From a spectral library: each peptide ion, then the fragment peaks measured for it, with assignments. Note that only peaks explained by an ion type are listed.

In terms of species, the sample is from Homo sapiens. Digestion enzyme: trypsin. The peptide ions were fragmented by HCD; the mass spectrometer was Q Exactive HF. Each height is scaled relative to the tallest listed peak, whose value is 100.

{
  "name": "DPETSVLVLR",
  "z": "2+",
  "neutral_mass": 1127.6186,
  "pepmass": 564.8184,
  "peaks": {"158.093": [7, "y1-NH3"],"159.113": [43, "int(SV-CO)"],"171.077": [6, "int(TS-H2O)"],"175.119": [34, "y1"],"185.092": [77, "a2"],"185.165": [18, "int(VL-CO)"],"187.108": [35, "int(SV)"],"189.087": [7, "int(TS)"],"195.077": [23, "b2-H2O"],"199.108": [15, "int(PE-CO)"],"213.087": [58, "b2"],"213.160": [13, "int(VL)"],"227.103": [20, "int(PE)"],"271.177": [7, "y2-NH3"],"288.203": [14, "y2"],"300.192": [7, "int(SVL)"],"310.139": [5, "int(PET-H2O)"],"314.134": [7, "a3"],"324.118": [11, "b3-H2O"],"328.150": [8, "int(PET)"],"342.130": [33, "b3"],"370.246": [6, "y3-NH3"],"387.271": [19, "y3"],"399.260": [5, "int(SVLV)"],"401.240": [5, "int(TSVL)"],"425.166": [6, "b4-H2O"],"443.178": [6, "b4"],"500.356": [49, "y4"],"512.198": [6, "b5-H2O"],"599.425": [35, "y5"],"686.456": [77, "y6"],"787.504": [100, "y7"],"898.533": [25, "y8-H2O"],"916.546": [55, "y8"]}
}
Probability correct: 99%

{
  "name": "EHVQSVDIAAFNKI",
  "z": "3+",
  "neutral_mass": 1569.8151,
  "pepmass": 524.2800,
  "peaks": {"120.081": [100, "F immonium"],"249.099": [16, "b2-H2O"],"260.197": [29, "y2"],"267.109": [30, "b2"],"348.166": [19, "b3-H2O"],"366.177": [30, "b3"],"521.309": [17, "y4"],"563.257": [21, "b5-H2O"],"581.271": [19, "b5"],"592.349": [22, "y5"],"662.325": [14, "b6-H2O"],"663.378": [18, "y6"],"795.361": [46, "b7"]}
}
Probability correct: 99%

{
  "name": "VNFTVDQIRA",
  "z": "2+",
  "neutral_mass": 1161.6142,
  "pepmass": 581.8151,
  "peaks": {"120.081": [57, "F immonium"],"173.129": [8, "int(TV-CO)"],"183.113": [7, "int(TV-H2O)"],"186.124": [21, "a2"],"197.092": [39, "b2-NH3"],"201.124": [24, "int(TV)"],"214.119": [100, "b2"],"221.128": [12, "int(FT-CO)"],"229.130": [7, "y2-NH3"],"234.124": [22, "int(NF-CO)"],"244.092": [11, "int(DQ)"],"246.156": [14, "y2"],"249.124": [15, "int(FT)"],"262.118": [8, "int(NF)"],"342.212": [7, "y3-NH3"],"359.241": [9, "y3"],"444.223": [9, "b4-H2O"],"487.300": [62, "y4"],"602.325": [65, "y5"],"701.393": [85, "y6"],"802.441": [88, "y7"],"949.509": [98, "y8"],"1063.553": [17, "y9"]}
}
Probability correct: 99%

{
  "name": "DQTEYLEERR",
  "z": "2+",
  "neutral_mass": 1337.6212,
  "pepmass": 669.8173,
  "peaks": {"136.075": [14, "Y immonium"],"175.119": [100, "y1"],"227.066": [20, "b2-NH3"],"244.093": [88, "b2"],"327.130": [20, "b3-H2O"],"331.220": [56, "y2"],"345.141": [29, "b3"],"443.236": [20, "y3-NH3"],"456.172": [24, "b4-H2O"],"460.262": [40, "y3"],"572.279": [17, "y4-NH3"],"603.302": [13, "y9-H2O^2"],"603.796": [20, "y9-NH3^2"],"612.304": [66, "y9^2"],"685.363": [33, "y5-NH3"],"848.424": [34, "y6-NH3"],"865.454": [15, "y6"],"977.469": [28, "y7-NH3"],"1078.514": [41, "y8-NH3"],"1095.538": [16, "y8"]}
}
Probability correct: 99%